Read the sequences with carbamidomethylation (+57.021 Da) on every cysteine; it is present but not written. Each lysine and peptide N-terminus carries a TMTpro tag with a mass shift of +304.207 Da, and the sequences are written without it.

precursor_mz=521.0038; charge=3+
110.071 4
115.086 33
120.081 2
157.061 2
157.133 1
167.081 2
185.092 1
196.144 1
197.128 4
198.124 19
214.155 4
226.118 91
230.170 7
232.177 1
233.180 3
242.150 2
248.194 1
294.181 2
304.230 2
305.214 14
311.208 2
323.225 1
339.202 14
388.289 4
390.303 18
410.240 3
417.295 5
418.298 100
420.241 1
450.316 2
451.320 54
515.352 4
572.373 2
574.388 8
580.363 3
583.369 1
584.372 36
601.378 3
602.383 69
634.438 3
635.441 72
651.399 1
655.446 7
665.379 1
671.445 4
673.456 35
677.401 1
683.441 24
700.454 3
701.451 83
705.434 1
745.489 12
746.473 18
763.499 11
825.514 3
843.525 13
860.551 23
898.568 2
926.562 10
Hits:
1. LPSVPQIAK	secure, 99%
Mods: only the fixed ones | Formula: C60[13C]14H127N13[15N]4O18 | Mass error: -0.0 ppm | Share of listed intensity explained: 87% | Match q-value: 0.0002 | Protein match: RAP1 GTPase activating protein 2 (Rap1gap2, A0A8I6AMZ1) | Position in protein: 294-302 | Measured neutral mass: 1559.990 Da | Stretches of unproven order: I7-A8
Ions assigned: 418.30 = b1, 226.12 = PQ internal, 701.45 = b4, 635.44 = y3, 602.38 = b3, 451.32 = y1, 584.37 = b3-18, 673.46 = a4, 683.44 = b4-18, 860.55 = y5, 198.12 = PQ-28 internal, 746.47 = y4-17, 390.30 = a1, 305.21 = cleaved tag, 339.20 = PQI internal, 843.53 = y5-17, 745.49 = y4-18, 763.50 = y4, 926.56 = b6, 574.39 = a3, 214.16 = QI-28 internal, 197.13 = VP internal, 515.35 = b2, 410.24 = PQIA internal, 898.57 = a6, 167.08 = PS-18 internal, 242.15 = QI internal, 185.09 = PS internal

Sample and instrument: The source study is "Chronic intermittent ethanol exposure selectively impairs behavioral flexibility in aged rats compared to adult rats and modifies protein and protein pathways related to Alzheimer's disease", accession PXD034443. The sample was obtained from Rattus norvegicus. Experimental condition: material: hippocampus; time: young adult (8 weeks old at start); tmt mix: ethanol gavage and water gavage rats; fraction: 17. Digestion protease: trypsin. The experiment used Q Exactive HF as its mass spectrometer.